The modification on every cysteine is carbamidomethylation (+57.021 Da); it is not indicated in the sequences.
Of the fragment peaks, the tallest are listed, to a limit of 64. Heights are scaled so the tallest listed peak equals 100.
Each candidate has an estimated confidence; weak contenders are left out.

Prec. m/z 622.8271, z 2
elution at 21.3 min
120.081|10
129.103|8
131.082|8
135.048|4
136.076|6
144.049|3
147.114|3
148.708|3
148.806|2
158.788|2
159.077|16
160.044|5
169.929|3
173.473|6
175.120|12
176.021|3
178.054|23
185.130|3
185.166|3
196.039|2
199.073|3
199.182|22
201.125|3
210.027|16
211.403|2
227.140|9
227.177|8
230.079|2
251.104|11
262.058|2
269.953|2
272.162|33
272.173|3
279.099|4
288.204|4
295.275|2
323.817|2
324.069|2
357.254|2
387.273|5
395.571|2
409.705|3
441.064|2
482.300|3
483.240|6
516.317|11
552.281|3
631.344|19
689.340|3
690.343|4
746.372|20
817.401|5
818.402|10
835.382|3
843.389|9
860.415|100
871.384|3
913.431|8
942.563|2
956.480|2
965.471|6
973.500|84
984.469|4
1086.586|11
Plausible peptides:
1. SAIINDDEVIR: near certain
Theoretical neutral mass: 1243.6408 Da | Observed mass: 1243.640 Da
Peak assignments: [(175.120, "y1 +R"), (288.204, "y2 +I"), (387.273, "y3 +V"), (516.317, "y4 +E"), (631.344, "y5 +D"), (746.372, "y6 +D"), (860.415, "y7 +N"), (973.500, "y8 +I"), (1086.586, "y9 +I"), (159.077, "b2 +SA"), (272.162, "b3 +I"), (843.389, "y7-17"), (956.480, "y8-17"), (131.082, "a2"), (185.130, "AI internal"), (199.182, "II-28 internal"), (227.177, "II internal"), (230.079, "ND internal")]

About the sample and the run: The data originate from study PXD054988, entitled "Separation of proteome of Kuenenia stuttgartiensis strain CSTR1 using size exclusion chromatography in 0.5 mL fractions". Sample origin: Candidatus Kuenenia stuttgartensis. Recorded for this sample: run type: fraction series; strain: CSTR1; material: cell extract; extract: size exclusion fraction F18 (0.5 mL); fraction: F18. Cleavage enzyme: trypsin. Spectra were recorded on Orbitrap Fusion using HCD fragmentation.